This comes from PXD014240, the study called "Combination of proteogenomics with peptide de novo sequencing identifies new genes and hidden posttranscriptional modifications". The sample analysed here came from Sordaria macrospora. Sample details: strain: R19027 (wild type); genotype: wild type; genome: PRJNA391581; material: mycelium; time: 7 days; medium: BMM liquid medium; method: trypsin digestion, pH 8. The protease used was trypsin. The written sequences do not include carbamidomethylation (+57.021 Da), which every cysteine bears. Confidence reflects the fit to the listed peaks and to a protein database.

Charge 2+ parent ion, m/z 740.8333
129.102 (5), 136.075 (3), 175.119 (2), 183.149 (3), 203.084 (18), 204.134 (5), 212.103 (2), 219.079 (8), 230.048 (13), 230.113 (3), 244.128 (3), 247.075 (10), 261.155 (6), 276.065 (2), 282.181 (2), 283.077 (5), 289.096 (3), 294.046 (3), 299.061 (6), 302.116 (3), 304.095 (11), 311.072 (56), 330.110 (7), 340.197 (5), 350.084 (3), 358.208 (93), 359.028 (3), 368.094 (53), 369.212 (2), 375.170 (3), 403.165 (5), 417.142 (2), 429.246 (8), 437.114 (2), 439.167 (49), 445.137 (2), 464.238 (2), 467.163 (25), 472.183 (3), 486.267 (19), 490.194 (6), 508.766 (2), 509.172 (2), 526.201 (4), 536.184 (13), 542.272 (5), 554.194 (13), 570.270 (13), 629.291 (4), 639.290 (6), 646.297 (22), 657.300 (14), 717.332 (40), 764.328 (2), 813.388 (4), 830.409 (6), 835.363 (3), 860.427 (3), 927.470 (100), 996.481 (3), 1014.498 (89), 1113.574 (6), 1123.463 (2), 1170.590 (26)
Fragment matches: 204.13 y2, 261.16 y3, 358.21 y4, 429.25 y5, 486.27 y6, 646.30 y7, 717.33 y8, 830.41 y9, 927.47 y10, 464.24 y10²⁺, 1014.50 y11, 1113.57 y12, 1170.59 y13, 311.07 b2, 368.09 b3, 467.16 b4, 554.19 b5, 764.33 b7, 835.36 b8, 1123.46 b11, 129.10 y1-H2O, 244.13 y3-NH3, 340.20 y4-H2O, 813.39 y9-NH3, 996.48 y11-H2O, 247.08 b2-CH4SO, 304.10 b3-CH4SO, 350.08 b3-H2O, 403.17 b4-CH4SO, 490.19 b5-CH4SO, 536.18 b5-H2O, 283.08 a2, 439.17 a4, 526.20 a5, 212.10 int(PGG), 282.18 int(PIA), 289.10 int(ACG), 369.21 int(SPIA), 570.27 int(PIACGA)
Assignment: M[+15.9949]M[+31.9898]GVSPIACGAPGGK (90%)
PTMs: oxidation on M1 and dioxidation on M2
Calculated monoisotopic mass: 1479.6520 Da
Error: +0.0 ppm
Protein match: Malate/L-lactate dehydrogenase (SMACR_03300, A0A8S9A4Q1)
Protein's organism: Sordaria macrospora
Observed mass: 1479.652 Da
Order not shown by the fragments: M1-M2, G14-K15